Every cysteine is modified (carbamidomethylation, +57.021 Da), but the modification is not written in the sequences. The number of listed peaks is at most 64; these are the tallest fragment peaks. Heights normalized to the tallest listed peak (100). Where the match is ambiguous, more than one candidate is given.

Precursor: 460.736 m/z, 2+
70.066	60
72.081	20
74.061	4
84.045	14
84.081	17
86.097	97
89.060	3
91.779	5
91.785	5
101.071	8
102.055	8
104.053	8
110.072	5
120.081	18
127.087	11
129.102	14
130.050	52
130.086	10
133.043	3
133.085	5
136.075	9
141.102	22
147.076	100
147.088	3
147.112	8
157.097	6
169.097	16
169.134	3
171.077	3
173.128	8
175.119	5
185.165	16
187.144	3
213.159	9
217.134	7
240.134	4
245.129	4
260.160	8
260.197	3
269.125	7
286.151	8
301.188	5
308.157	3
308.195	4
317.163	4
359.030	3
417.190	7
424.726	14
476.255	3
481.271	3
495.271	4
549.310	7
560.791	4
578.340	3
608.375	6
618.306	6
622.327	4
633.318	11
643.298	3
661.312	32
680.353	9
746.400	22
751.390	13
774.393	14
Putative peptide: ERMPFIQ (confidence 70%); REMPFIQ (confidence 25%)
Peak assignments for the leading candidate: 70.07 imm. P, 84.05 imm. E-H2O, 86.10 imm. L/I, 101.07 imm. Q, 102.06 a1, 104.05 imm. M, 120.08 imm. F, 130.05 y1-NH3, 147.08 y1, 217.13 internal PF-CO, 245.13 internal PF, 260.16 y2, 269.13 b2-NH3, 286.15 b2, 417.19 b3, 633.32 a5, 643.30 b5-H2O, 661.31 b5, 746.40 a6, 774.39 b6

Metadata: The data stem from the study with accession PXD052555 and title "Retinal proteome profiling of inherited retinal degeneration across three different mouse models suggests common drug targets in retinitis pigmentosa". The sample originates from Mus musculus. Experimental condition: material: retina; genotype: Pde6b rd10 homozygous; health: retinitis pigmentosa model; time: postnatal day 38; setting: dark rearing to postnatal day 28, then cyclic light rearing for 9 days; sex: male. The protease used was trypsin. Instrument: Q Exactive (fragmentation by HCD).